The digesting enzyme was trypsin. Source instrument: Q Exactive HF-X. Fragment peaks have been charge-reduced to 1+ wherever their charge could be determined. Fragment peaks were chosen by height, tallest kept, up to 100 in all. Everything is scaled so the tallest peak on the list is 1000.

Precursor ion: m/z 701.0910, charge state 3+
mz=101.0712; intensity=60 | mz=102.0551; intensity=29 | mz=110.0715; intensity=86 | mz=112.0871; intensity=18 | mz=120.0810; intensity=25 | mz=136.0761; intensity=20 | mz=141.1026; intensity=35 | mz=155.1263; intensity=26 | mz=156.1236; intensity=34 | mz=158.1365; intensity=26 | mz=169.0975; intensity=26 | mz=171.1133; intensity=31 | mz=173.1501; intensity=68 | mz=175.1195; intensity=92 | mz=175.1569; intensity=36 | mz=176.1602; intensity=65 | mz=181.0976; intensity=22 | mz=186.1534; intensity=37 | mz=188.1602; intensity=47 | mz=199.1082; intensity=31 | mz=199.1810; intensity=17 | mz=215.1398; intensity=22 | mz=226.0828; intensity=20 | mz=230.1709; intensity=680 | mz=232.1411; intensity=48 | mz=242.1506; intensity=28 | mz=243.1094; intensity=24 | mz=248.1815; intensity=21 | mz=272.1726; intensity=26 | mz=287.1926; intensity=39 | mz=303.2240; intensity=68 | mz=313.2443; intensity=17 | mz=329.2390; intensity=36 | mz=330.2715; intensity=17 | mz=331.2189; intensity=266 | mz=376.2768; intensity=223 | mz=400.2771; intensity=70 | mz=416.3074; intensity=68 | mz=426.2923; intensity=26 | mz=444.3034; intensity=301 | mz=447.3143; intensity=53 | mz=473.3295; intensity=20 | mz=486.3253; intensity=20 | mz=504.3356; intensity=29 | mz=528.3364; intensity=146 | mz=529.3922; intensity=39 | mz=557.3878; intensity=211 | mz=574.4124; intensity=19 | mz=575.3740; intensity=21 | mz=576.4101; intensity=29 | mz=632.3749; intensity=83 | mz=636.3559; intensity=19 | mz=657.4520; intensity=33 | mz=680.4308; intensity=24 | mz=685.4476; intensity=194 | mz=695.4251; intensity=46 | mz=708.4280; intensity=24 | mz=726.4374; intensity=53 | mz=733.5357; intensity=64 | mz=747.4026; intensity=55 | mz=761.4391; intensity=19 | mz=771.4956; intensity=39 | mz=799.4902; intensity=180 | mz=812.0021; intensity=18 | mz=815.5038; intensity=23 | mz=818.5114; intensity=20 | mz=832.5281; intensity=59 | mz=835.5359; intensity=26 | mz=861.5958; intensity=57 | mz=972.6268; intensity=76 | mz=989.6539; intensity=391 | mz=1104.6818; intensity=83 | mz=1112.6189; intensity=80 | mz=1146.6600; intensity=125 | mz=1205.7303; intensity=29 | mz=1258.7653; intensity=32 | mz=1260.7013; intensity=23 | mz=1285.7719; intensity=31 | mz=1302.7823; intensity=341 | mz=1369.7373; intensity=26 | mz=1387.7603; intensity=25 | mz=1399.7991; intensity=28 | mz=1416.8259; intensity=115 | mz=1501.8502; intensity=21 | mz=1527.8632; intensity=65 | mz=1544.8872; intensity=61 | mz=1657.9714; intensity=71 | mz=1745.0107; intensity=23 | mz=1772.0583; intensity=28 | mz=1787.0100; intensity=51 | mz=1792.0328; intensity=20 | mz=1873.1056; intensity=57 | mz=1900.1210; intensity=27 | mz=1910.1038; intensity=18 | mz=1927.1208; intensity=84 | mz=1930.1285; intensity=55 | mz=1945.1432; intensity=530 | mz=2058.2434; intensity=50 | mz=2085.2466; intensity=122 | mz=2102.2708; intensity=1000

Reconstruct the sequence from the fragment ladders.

The 3+ precursor at m/z 701.0910 corresponds to a neutral mass of 2100.251 Da.

From the C-terminus, the y series, with water plus one proton (19.018) as its origin:
y1 376.2768: +357.2590 = K(+229.16)
y2 733.5357: +357.2589 = K(+229.16)
y3 861.5958: +128.0601 = Q
y4 989.6539: +128.0581 = Q
y5 1104.6818: +115.0279 = D
y6 1205.7303: +101.0485 = T
y7 1302.7823: +97.0520 = P
y8 1416.8259: +114.0436 = N
y9 1544.8872: +128.0613 = Q
y10 1657.9714: +113.0842 = L/I
Interval from the last y ion to the full peptide (MH+): 443.29 = a gap that may be L/I + T, after taking off the terminal +229.16 (this step gives no order)

b ions read from the N-terminal end; the starting point is a proton (1.007):
b1 331.2189: +330.2116 = T with the terminal +229.16
b2 444.3034: +113.0845 = L/I
b3 557.3878: +113.0844 = L/I
b4 685.4476: +128.0598 = Q
b5 799.4902: +114.0426 = N
b(n) 1112.6189: +313.1287 = an unread stretch

[+229.1629]-TIIQNPTDQQK[+229.1629]K[+229.1629] is the matched peptide, and its calculated mass is 2100.251 Da. Telling L from I takes more than these masses.

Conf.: confident, 99%
Peak assignments: imm. Q 101.07; tag ion 230.17; a1 303.22; b1 331.22; y1 376.28; a2 416.31; b2-H2O 426.29; b2 444.30; a3 529.39; b3 557.39; a4 657.45; b4 685.45; y2 733.54; a5 771.50; b5 799.49; y3 861.60; y4-NH3 972.63; y4 989.65; y5 1104.68; b8 1112.62; y6 1205.73; y7 1302.78; y8-NH3 1399.80; y8 1416.83; y9-NH3 1527.86; y9 1544.89; y10 1657.97